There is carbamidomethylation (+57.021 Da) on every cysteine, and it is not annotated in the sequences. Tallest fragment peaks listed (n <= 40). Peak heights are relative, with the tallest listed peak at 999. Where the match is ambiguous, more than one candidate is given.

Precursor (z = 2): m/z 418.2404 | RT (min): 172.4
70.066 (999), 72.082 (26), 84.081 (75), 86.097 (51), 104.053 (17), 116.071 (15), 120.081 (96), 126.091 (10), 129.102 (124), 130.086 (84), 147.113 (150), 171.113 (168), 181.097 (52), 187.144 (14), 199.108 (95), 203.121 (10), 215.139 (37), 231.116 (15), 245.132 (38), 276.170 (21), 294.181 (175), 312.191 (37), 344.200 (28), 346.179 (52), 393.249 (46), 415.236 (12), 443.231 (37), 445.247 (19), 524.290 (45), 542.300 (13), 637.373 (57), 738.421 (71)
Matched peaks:
imm P	70.066
imm V	72.082
imm K-17	84.081
imm L/I	86.097
imm M	104.053
imm F	120.081
y1-18	129.102
y1-17	130.086
y1	147.113
a2	171.113
b2-18	181.097
TL-28 internal	187.144
b2	199.108
MV-28 internal	203.121
TL internal	215.139
MV internal	231.116
LM internal	245.132
y2-18	276.170
y2	294.181
b3	312.191
LMV internal	344.200
TLM internal	346.179
y3	393.249
a4	415.236
b4	443.231
TLMV internal	445.247
y4	524.290
b5	542.300
y5	637.373
y6	738.421
ID: PTLMVFK - confident, 99%
PTMs: none; Mass error: -1.3 ppm; Matched intensity: 99%; Cleavages seen: 6 of 6; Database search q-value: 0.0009; Measured neutral mass: 834.466 Da; Cleavage: one end was not made by the enzyme

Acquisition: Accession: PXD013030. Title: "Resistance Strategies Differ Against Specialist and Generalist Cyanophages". The sample: organism: Synechococcus; treatment: cyanophage infection. The proteins had been digested by trypsin. Acquired on Q Exactive with HCD.